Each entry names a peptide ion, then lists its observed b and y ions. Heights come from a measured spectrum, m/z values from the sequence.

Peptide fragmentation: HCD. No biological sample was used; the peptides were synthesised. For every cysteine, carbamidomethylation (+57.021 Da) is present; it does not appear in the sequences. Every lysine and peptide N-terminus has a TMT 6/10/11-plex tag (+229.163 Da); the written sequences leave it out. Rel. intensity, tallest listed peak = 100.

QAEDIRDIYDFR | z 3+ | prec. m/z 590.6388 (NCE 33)
1. mz[120.0811]=4 [imm(F)]
2. mz[175.1190]=8 [y1]
3. mz[322.1874]=100 [y2]
4. mz[358.2288]=6 [b1]
5. mz[429.2659]=3 [b2]
6. mz[471.7639]=2 [b6++]
7. mz[529.2774]=6 [b7++]
8. mz[549.2905]=52 [y8++]
9. mz[558.3085]=5 [b3]
10. mz[585.8195]=2 [b8++]
11. mz[600.2776]=2 [y4]
12. mz[667.3511]=3 [b9++]
13. mz[673.3354]=65 [b4]
14. mz[713.3617]=2 [y5]
15. mz[724.8646]=56 [b10++]
16. mz[798.3988]=2 [b11++]
17. mz[828.3887]=4 [y6]

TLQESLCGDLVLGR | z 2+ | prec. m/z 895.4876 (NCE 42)
1. mz[175.1190]=48 [y1]
2. mz[232.1404]=19 [y2]
3. mz[331.2179]=78 [b1]
4. mz[345.2245]=17 [y3]
5. mz[444.2929]=46 [y4]
6. mz[557.3770]=100 [y5]
7. mz[572.3605]=32 [b3]
8. mz[672.4039]=4 [y6]
9. mz[701.4031]=34 [b4]
10. mz[788.4351]=32 [b5]
11. mz[889.4560]=10 [y8]
12. mz[901.5192]=17 [b6]
13. mz[1002.5401]=4 [y9]
14. mz[1061.5498]=3 [b7]
15. mz[1089.5721]=16 [y10]
16. mz[1218.6147]=8 [y11]
17. mz[1233.5983]=26 [b9]
18. mz[1346.6732]=8 [y12]
19. mz[1459.7573]=5 [y13]
20. mz[1615.8563]=3 [b13]

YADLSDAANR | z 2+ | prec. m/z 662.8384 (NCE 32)
1. mz[175.1190]=25 [y1]
2. mz[393.2336]=19 [b1]
3. mz[431.2361]=100 [y4]
4. mz[464.2707]=12 [b2]
5. mz[579.2976]=56 [b3]
6. mz[692.3817]=12 [b4]
7. mz[746.3792]=44 [y7]
8. mz[861.4061]=6 [y8]
9. mz[894.4406]=62 [b6]
10. mz[932.4432]=19 [y9]
11. mz[965.4777]=12 [b7]
12. mz[1036.5149]=6 [b8]
13. mz[1150.5577]=6 [b9]

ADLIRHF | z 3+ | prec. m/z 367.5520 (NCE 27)
1. mz[166.0863]=47 [y1]
2. mz[286.6688]=7 [y4++]
3. mz[301.2073]=7 [b1]
4. mz[303.1452]=13 [y2]
5. mz[343.2108]=35 [y5++]
6. mz[399.7554]=94 [b5++]
7. mz[416.2343]=100 [b2]
8. mz[459.2463]=42 [y3]
9. mz[468.2849]=65 [b6++]
10. mz[529.3184]=36 [b3]
11. mz[572.3303]=27 [y4]
12. mz[642.4024]=8 [b4]
13. mz[798.5035]=7 [b5]

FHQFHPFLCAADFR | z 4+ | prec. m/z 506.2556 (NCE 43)
1. mz[175.1190]=19 [y1]
2. mz[257.6524]=3 [b2++]
3. mz[309.4993]=2 [b5+++]
4. mz[321.6817]=20 [b3++]
5. mz[322.1874]=100 [y2]
6. mz[377.2386]=12 [b1]
7. mz[395.2159]=7 [b4++]
8. mz[437.2143]=11 [y3]
9. mz[463.7454]=37 [b5++]
10. mz[508.2514]=10 [y4]
11. mz[512.2717]=8 [b6++]
12. mz[514.2975]=18 [b2]
13. mz[579.2885]=12 [y5]
14. mz[585.8060]=10 [b7++]
15. mz[642.3561]=23 [b3]
16. mz[739.3192]=6 [y6]
17. mz[789.4245]=23 [b4]
18. mz[852.4033]=2 [y7]
19. mz[926.4835]=6 [b5]

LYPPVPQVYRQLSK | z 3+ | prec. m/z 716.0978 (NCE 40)
1. mz[343.2543]=100 [b1]
2. mz[376.2757]=40 [y1]
3. mz[463.3078]=19 [y2]
4. mz[506.3176]=74 [b2]
5. mz[512.3110]=3 [y6++]
6. mz[561.8453]=1 [y7++]
7. mz[576.3918]=10 [y3]
8. mz[603.3704]=6 [b3]
9. mz[674.4009]=25 [y9++]
10. mz[704.4504]=11 [y4]
11. mz[721.9215]=2 [b10++]
12. mz[723.9351]=4 [y10++]
13. mz[772.4615]=22 [y11++]
14. mz[799.4915]=25 [b5]
15. mz[820.9879]=81 [y12++]
16. mz[842.4928]=2 [b12++]
17. mz[860.5515]=2 [y5]
18. mz[886.0089]=2 [b13++]
19. mz[902.5196]=15 [y13++]
20. mz[1023.6149]=4 [y6]
21. mz[1024.6029]=3 [b7]
22. mz[1123.6713]=2 [b8]
23. mz[1347.7946]=27 [y9]
24. mz[1446.8630]=4 [y10]
25. mz[1543.9158]=11 [y11]
26. mz[1640.9685]=6 [y12]

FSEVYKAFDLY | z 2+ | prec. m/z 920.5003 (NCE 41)
1. mz[182.0812]=3 [y1]
2. mz[295.1652]=2 [y2]
3. mz[377.2386]=30 [b1]
4. mz[464.2707]=23 [b2]
5. mz[593.3132]=100 [b3]
6. mz[606.8551]=23 [b6++]
7. mz[642.3737]=10 [b7++]
8. mz[692.3817]=64 [b4]
9. mz[715.9078]=5 [b8++]
10. mz[773.4213]=44 [b9++]
11. mz[855.4450]=38 [b5]
12. mz[985.5556]=9 [y6]
13. mz[1148.6189]=6 [y7]
14. mz[1247.6874]=4 [y8]
15. mz[1545.8353]=2 [b9]

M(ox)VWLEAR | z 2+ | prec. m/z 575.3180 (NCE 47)
1. mz[175.1190]=72 [y1]
2. mz[246.1561]=100 [y2]
3. mz[375.1987]=6 [y3]
4. mz[377.2056]=11 [b1]
5. mz[476.2740]=10 [b2]
6. mz[488.2827]=7 [y4]
7. mz[662.3533]=4 [b3]
8. mz[674.3621]=8 [y5]
9. mz[773.4304]=11 [y6]

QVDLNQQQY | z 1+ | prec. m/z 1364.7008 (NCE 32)
1. mz[358.2288]=38 [b1]
2. mz[457.2972]=28 [b2]
3. mz[572.3242]=100 [b3]
4. mz[685.4082]=42 [b4]
5. mz[799.4511]=54 [b5]
6. mz[927.5097]=59 [b6]
7. mz[1055.5682]=43 [b7]
8. mz[1183.6268]=29 [b8]

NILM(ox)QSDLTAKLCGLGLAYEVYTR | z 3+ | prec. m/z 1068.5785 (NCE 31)
1. mz[175.1190]=40 [y1]
2. mz[344.2131]=40 [b1]
3. mz[457.2972]=60 [b2]
4. mz[538.2984]=40 [y4]
5. mz[570.3813]=60 [b3]
6. mz[845.4752]=40 [b5]
7. mz[901.4414]=20 [y7]
8. mz[902.0261]=40 [b12++]
9. mz[936.5162]=20 [y14++]
10. mz[982.0415]=20 [b13++]
11. mz[1014.5255]=20 [y8]
12. mz[1067.0942]=20 [b15++]
13. mz[1071.5470]=60 [y9]
14. mz[1079.1006]=100 [y17++]
15. mz[1180.1301]=20 [y19++]
16. mz[1187.6655]=20 [b18++]
17. mz[1241.6525]=40 [y11]
18. mz[1244.1594]=20 [y20++]
19. mz[1333.7185]=20 [b20++]
20. mz[1401.6831]=40 [y12]